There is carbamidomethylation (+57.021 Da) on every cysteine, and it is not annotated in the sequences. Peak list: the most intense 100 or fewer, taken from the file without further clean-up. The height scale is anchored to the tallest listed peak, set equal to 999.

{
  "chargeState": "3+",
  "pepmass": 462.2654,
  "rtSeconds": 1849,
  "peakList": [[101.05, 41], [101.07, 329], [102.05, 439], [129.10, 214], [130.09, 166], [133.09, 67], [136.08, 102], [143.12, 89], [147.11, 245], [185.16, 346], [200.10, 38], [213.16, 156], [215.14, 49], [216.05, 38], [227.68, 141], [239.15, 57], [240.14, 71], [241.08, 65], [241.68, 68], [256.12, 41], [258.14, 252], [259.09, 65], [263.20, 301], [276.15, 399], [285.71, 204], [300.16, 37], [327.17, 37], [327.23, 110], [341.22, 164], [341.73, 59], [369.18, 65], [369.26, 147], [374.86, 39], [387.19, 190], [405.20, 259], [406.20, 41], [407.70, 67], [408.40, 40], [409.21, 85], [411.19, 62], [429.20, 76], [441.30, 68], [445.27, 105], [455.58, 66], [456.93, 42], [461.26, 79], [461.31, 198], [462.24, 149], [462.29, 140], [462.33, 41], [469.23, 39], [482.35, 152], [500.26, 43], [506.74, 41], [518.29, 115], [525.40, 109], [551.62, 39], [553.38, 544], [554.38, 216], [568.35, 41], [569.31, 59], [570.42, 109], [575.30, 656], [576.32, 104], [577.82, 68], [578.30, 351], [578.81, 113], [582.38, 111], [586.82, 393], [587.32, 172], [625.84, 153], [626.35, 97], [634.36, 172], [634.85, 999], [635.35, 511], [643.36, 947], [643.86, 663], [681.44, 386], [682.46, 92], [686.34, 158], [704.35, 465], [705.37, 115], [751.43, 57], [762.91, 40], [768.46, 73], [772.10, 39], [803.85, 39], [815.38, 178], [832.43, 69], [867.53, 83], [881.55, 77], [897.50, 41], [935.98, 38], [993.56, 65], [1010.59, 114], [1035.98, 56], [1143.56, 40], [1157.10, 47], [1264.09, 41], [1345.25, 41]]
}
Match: VLRIAQEGLEEK [confident]
Mods: none
Formula: C60H105N17O20
Calculated monoisotopic mass: 1383.7722 Da
Error: +1.6 ppm
Bond coverage: 10 of 11
Species: Homo sapiens
Peak annotations: y11-NH3++ 634.85; y11++ 643.36; y11++ M+1 643.86; y5 575.30; b5 553.38; y11-NH3++ M+1 635.35; y6 704.35; imm(E) 102.05; y2 276.15; y10++ 586.82; b6 681.44; y10-NH3++ 578.30; a2 185.16; imm(Q) 101.07; y3 405.20; y2-H2O 258.14; y1 147.11; b5 M+1 554.38; y1-H2O 129.10; y3-H2O 387.19; y7-NH3 815.38; y10++ M+1 587.32; y11-H2O++ 634.36; y1-NH3 130.09; b6++ 341.22; y6-H2O 686.34; b2 213.16; b4 482.35; b3 369.26; b4++ 241.68; y7-H2O++ 407.70; internal EE 259.09; b6++ M+1 341.73; y3 M+1 406.20; internal AQ 200.10; internal EGL 300.16

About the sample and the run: Source organism: Homo sapiens. Proteolysis was carried out with trypsin. The technique used to fragment the peptides was HCD.